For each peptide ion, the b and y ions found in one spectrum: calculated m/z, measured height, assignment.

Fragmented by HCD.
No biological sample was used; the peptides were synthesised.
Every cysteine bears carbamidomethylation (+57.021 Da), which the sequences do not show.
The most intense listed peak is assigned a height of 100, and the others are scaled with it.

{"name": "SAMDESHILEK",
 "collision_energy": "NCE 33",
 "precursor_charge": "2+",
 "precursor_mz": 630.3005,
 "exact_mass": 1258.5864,
 "peaks": [[147.113, 60, "y1"], [159.076, 76, "b2"], [276.155, 30, "y2"], [290.117, 8, "b3"], [389.239, 39, "y3"], [405.144, 13, "b4"], [428.232, 7, "y7^2"], [485.746, 25, "y8^2"], [502.324, 24, "y4"], [551.266, 100, "y9^2"], [586.784, 27, "y10^2"], [639.382, 25, "y5"], [726.414, 42, "y6"], [758.277, 14, "b7"], [855.457, 34, "y7"], [871.361, 19, "b8"], [970.484, 87, "y8"], [984.445, 14, "b9"], [1101.525, 50, "y9"], [1113.488, 8, "b10"]]}

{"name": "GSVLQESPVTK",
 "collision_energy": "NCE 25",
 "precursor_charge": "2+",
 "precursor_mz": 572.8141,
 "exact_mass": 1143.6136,
 "peaks": [[145.061, 2, "b2"], [147.113, 6, "y1"], [244.129, 56, "b3"], [248.160, 12, "y2"], [347.229, 1, "y3"], [357.213, 30, "b4"], [394.711, 10, "y7^2"], [444.282, 24, "y4"], [451.253, 40, "y8^2"], [485.272, 8, "b5"], [500.787, 13, "y9^2"], [531.314, 34, "y5"], [544.303, 1, "y10^2"], [614.314, 7, "b6"], [660.356, 71, "y6"], [701.346, 5, "b7"], [788.415, 100, "y7"], [798.399, 1, "b8"], [897.468, 3, "b9"], [901.499, 53, "y8"], [998.515, 3, "b10"], [1000.567, 3, "y9"]]}

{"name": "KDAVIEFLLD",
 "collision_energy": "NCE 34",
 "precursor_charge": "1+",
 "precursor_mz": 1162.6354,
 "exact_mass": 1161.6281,
 "peaks": [[244.129, 65, "b2"], [247.129, 9, "y2"], [315.166, 29, "b3"], [414.235, 76, "b4"], [507.281, 4, "y4"], [527.319, 87, "b5"], [656.361, 66, "b6"], [803.430, 95, "b7"], [916.514, 100, "b8"], [1029.598, 41, "b9"]]}

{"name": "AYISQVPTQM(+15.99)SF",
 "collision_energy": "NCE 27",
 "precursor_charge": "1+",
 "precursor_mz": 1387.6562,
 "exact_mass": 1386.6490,
 "peaks": [[235.108, 2, "b2"], [348.192, 2, "b3"], [400.154, 2, "y3"], [435.224, 1, "b4"], [528.212, 3, "y4"], [563.282, 4, "b5"], [629.260, 1, "y5"], [726.313, 100, "y6"], [759.404, 1, "b7"], [825.381, 9, "y7"], [953.440, 1, "y8"], [988.510, 3, "b9"], [1135.545, 2, "b10"]]}

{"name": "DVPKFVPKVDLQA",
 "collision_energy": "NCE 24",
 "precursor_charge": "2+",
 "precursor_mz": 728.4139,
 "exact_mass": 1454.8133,
 "peaks": [[215.103, 4, "b2"], [218.114, 5, "y2"], [312.155, 1, "b3"], [331.198, 3, "y3"], [440.250, 1, "b4"], [446.225, 1, "y4"], [545.293, 1, "y5"], [563.319, 2, "b10^2"], [572.840, 2, "y10^2"], [587.319, 4, "b5"], [619.861, 2, "b11^2"], [621.366, 100, "y11^2"], [670.900, 11, "y12^2"], [673.388, 1, "y6"], [683.890, 11, "b12^2"], [686.387, 14, "b6"], [770.441, 21, "y7"], [783.440, 1, "b7"], [869.509, 7, "y8"], [911.535, 2, "b8"], [1010.603, 3, "b9"], [1016.578, 12, "y9"], [1125.630, 3, "b10"], [1144.672, 2, "y10"], [1238.714, 4, "b11"], [1241.725, 3, "y11"]]}

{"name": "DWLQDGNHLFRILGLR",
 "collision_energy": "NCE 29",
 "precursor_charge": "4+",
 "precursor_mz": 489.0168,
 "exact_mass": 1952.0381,
 "peaks": [[175.119, 6, "y1"], [302.114, 28, "b2"], [364.250, 2, "y6^2"], [375.573, 3, "y9^3"], [432.595, 9, "y11^3"], [437.785, 9, "y7^2"], [470.937, 17, "y12^3"], [494.327, 9, "y8^2"], [513.623, 7, "y13^3"], [551.318, 24, "y14^3"], [562.856, 4, "y9^2"], [619.878, 2, "y10^2"], [648.388, 30, "y11^2"], [705.902, 100, "y12^2"], [769.931, 24, "y13^2"]]}

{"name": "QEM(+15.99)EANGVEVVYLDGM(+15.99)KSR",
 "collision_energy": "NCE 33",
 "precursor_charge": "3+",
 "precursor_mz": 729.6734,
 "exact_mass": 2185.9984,
 "peaks": [[175.119, 26, "y1"], [355.169, 10, "y6^2"], [411.711, 10, "y7^2"], [493.242, 28, "y8^2"], [542.776, 14, "y9^2"], [592.311, 11, "y10^2"], [594.303, 47, "y5"], [656.832, 22, "y11^2"], [709.330, 36, "y6"], [734.877, 29, "y13^2"], [776.288, 10, "b7"], [791.898, 16, "y14^2"], [822.414, 54, "y7"], [827.417, 14, "y15^2"], [985.477, 100, "y8"], [1084.546, 60, "y9"], [1183.614, 18, "y10"], [1312.657, 25, "y11"]]}